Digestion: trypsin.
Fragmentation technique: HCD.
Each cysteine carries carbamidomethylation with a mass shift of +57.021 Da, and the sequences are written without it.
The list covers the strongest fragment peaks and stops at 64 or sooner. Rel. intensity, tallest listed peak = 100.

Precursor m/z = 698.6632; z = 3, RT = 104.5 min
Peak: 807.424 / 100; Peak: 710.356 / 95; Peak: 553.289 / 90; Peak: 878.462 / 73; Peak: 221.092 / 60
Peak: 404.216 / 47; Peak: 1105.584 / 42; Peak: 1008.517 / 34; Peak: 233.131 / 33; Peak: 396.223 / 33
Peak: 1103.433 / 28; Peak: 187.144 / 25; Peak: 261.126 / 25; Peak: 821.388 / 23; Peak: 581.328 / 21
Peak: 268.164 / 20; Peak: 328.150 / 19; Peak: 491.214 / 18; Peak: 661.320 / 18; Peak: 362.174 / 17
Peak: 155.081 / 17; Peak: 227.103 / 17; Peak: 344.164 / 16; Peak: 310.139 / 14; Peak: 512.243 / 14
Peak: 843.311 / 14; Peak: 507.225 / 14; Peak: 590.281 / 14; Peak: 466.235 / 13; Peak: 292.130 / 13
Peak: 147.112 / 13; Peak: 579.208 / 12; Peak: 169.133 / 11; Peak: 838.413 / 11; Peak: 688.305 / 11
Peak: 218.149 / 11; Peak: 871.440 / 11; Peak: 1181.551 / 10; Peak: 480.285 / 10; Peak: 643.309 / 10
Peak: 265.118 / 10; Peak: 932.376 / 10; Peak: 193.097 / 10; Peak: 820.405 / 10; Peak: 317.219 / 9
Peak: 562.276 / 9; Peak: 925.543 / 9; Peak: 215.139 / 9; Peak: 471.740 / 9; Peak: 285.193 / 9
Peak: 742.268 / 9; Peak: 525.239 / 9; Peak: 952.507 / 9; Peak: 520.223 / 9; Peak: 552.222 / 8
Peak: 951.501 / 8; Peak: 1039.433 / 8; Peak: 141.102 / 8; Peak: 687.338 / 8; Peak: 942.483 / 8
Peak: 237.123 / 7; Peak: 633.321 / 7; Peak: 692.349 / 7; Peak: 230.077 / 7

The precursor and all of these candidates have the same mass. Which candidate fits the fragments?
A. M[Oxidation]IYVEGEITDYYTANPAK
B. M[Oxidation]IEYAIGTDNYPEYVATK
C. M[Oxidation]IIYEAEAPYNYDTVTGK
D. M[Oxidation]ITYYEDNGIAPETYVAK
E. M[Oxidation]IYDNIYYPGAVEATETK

Chosen: D (M[Oxidation]ITYYEDNGIAPETYVAK). Per candidate, the matched b and y ions number 3 for A, 5 for B, 2 for C, 14 for D and 2 for E.

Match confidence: very strong
Peaks accounted for:
147.11,y1
218.15,y2
317.22,y3
480.29,y4
581.33,y5
807.42,y7
404.22,y7²⁺
878.46,y8
261.13,b2
362.17,b3
525.24,b4
688.31,b5
932.38,b7
1103.43,b9
344.16,b3-H2O
507.23,b4-H2O
1039.43,b9-CH4SO
233.13,a2
310.14,PET-H2O internal
328.15,PET internal
491.21,PETY internal
590.28,PETYV internal
661.32,PETYVA internal
Probably mixed in: YGAPGLQPFSMTK, 2+, precursor 698.85. Ions: b2 221.09, b3 292.13, y4 466.24, y6 710.36, y7 838.41, y8 951.50, y9 1008.52